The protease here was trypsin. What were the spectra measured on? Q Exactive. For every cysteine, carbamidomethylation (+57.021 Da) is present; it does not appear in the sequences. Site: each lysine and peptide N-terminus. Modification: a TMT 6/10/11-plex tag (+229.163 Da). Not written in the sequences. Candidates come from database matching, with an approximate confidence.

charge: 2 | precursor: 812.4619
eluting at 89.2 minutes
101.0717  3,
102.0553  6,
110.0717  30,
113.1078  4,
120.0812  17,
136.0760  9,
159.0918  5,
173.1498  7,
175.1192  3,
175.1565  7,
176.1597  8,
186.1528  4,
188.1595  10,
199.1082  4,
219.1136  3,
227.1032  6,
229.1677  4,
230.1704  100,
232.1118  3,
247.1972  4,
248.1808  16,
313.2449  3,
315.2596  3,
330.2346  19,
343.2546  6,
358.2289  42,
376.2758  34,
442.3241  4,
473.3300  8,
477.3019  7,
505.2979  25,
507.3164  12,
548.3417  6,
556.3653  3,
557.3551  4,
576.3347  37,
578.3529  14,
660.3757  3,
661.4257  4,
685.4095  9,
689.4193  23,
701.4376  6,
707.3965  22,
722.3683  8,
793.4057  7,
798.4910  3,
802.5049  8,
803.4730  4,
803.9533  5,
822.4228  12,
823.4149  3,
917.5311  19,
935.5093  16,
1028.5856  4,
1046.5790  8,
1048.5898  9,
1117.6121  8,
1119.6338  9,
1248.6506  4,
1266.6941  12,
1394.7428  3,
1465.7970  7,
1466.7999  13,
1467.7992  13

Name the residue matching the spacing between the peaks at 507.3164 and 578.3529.
The gap equals 71.0365 and corresponds to alanine (A), which has a residue mass of 71.0371.

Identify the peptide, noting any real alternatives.
QFAILDEAMK (0.99)

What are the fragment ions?
376.2758 y1
507.3164 y2
578.3529 y3
707.3965 y4
822.4228 y5
935.5093 y6
1048.5898 y7
1119.6338 y8
1266.6941 y9
358.2289 b1
505.2979 b2
576.3347 b3
689.4193 b4
802.5049 b5
917.5311 b6
1046.5790 b7
1117.6121 b8
1248.6506 b9
330.2346 a1
477.3019 a2
548.3417 a3
661.4257 a4
803.9533 p-NH3^2+
219.1136 FA internal
101.0717 imm Q
102.0553 imm E
120.0812 imm F
230.1704 cleaved tag

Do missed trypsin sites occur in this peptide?
No, none.